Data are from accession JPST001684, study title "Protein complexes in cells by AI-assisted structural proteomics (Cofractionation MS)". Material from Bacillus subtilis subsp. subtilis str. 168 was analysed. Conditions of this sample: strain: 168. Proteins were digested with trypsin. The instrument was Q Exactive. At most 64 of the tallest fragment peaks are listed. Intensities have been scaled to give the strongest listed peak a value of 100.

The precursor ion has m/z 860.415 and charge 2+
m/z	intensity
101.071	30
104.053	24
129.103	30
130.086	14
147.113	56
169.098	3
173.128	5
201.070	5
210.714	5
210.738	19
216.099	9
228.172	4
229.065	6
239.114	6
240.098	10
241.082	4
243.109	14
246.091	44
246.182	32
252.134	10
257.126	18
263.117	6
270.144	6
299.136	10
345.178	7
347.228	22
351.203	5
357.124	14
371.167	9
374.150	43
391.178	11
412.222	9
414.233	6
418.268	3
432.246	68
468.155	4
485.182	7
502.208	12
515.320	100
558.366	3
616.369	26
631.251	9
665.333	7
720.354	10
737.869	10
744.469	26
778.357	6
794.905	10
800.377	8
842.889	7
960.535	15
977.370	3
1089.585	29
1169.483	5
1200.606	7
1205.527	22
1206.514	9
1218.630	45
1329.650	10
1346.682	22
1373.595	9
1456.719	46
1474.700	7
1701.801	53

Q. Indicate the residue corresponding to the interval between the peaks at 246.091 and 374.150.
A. The gap amounts to 128.059; the matching residue is glutamine (Q) at residue mass 128.059.

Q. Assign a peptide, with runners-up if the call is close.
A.
- MNQQEETDKTPATVK | almost certain

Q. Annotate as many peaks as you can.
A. 147.113 y(1), 246.182 y(2), 347.228 y(3), 418.268 y(4), 515.320 y(5), 616.369 y(6), 744.469 y(7), 960.535 y(9), 1089.585 y(10), 1218.630 y(11), 1346.682 y(12), 737.869 y(13)(2+), 794.905 y(14)(2+), 246.091 b(2), 374.150 b(3), 502.208 b(4), 631.251 b(5), 1205.527 b(10), 1373.595 b(12), 129.103 y(1)-18, 130.086 y(1)-17, 228.172 y(2)-18, 1200.606 y(11)-18, 1329.650 y(12)-17, 665.333 y(12)-17(2+), 1456.719 y(13)-18, 229.065 b(2)-17, 357.124 b(3)-17, 485.182 b(4)-17, 778.357 b(14)-18(2+), 169.098 PA internal, 243.109 NQ internal, 252.134 TPA-18 internal, 257.126 QQ internal, 270.144 TPA internal, 345.178 TDK internal, 371.167 NQQ internal, 101.071 imm(Q), 104.053 imm(M)

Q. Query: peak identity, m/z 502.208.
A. At m/z 502.208: b(4), corresponding to the first 4 residues (MNQQ), charge 1+.

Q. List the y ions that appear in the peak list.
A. y1, y2, y3, y4, y5, y6, y7, y9, y10, y11, y12, y13 and y14.

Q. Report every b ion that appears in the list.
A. b2, b3, b4, b5, b10 and b12.